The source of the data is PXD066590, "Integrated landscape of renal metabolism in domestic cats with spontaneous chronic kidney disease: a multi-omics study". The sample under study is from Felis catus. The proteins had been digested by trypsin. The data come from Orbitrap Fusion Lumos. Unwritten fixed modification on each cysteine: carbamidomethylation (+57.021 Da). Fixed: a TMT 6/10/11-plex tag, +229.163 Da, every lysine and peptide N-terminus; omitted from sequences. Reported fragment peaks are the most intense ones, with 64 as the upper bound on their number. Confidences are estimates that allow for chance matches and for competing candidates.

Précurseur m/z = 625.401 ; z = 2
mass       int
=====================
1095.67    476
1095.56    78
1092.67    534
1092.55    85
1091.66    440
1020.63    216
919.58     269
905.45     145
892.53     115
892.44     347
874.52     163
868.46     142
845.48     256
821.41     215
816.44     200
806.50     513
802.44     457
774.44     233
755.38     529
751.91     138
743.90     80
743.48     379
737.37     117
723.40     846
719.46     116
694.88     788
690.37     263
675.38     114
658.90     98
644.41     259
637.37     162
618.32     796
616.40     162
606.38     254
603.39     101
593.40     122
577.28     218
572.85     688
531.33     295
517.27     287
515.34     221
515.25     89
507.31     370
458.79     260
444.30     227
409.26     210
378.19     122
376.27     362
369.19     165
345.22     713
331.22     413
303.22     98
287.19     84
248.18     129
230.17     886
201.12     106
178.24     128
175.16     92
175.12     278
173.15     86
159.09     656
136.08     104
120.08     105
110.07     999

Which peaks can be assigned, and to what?
376.27: y1+ +K
507.31: y2+ +M
606.38: y3+ +V
719.46: y4+ +L
806.50: y5+ +S
919.58: y6+ +I
331.22: b1+ +T
444.30: b2+ +I
531.33: b3+ +S
644.41: b4+ +L
743.48: b5+ +V
874.52: b6+ +M
303.22: a1+
616.40: parent-H2O++
230.17: tag ion

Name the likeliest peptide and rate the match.
1. TISLVMK - 99%

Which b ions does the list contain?
b1, b2, b3, b4, b5 and b6.

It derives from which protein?
FAD/NAD(P)-binding domain-containing protein (CBLIF, A0ABI7X8H4), residues 436 to 442.

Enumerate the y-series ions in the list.
y1, y2, y3, y4, y5 and y6.

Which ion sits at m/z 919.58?
Ion y6+ is the peak at m/z 919.58: the last 6 residues (ISLVMK), charge 1+.